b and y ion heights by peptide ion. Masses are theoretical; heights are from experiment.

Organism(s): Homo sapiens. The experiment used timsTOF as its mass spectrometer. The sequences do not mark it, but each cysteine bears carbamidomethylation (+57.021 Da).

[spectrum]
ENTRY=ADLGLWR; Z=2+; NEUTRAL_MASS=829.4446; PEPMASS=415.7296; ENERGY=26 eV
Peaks
759.415:25 (y6)
644.388:15 (y5)
531.304:100 (y4)
474.282:22 (y3)
361.198:38 (y2)

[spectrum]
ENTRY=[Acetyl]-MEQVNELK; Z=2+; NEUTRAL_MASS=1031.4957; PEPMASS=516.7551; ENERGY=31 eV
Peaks
859.452:44 (y7)
773.313:18 (b6)
730.409:49 (y6)
644.271:67 (b5)
602.351:100 (y5)
530.228:20 (b4)
503.282:44 (y4)
431.159:70 (b3)
389.239:31 (y3)
303.101:36 (b2)
260.197:65 (y2)

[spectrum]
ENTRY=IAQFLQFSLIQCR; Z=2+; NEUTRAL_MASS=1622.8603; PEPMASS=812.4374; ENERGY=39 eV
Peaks
1311.688:39 (y10)
1164.619:14 (y9)
1051.535:57 (y8)
935.499:27 (b8)
923.477:38 (y7)
848.466:57 (b7)
776.408:76 (y6)
701.398:24 (b6)
689.376:43 (y5)
576.292:100 (y4)
573.340:14 (b5)
463.208:32 (y3)
460.255:39 (b4)
335.150:38 (y2)
313.187:85 (b3)

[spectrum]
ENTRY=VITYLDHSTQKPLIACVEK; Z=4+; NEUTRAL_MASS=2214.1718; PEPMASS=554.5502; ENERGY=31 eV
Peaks
1373.746:22 (y12)
1057.607:35 (y9)
1002.017:53 (y17^2)
951.493:41 (y16^2)
929.512:77 (y8)
920.985:31 (b16^2)
869.961:83 (y15^2)
832.460:24 (y7)
813.419:44 (y14^2)
755.906:59 (y13^2)
719.376:39 (y6)
692.367:28 (b12^2)
687.376:46 (y12^2)
643.860:48 (y11^2)
606.292:100 (y5)
535.254:41 (y4)
529.307:70 (y9^2)
465.260:99 (y8^2)
375.224:42 (y3)
360.191:27 (y6^2)
276.155:52 (y2)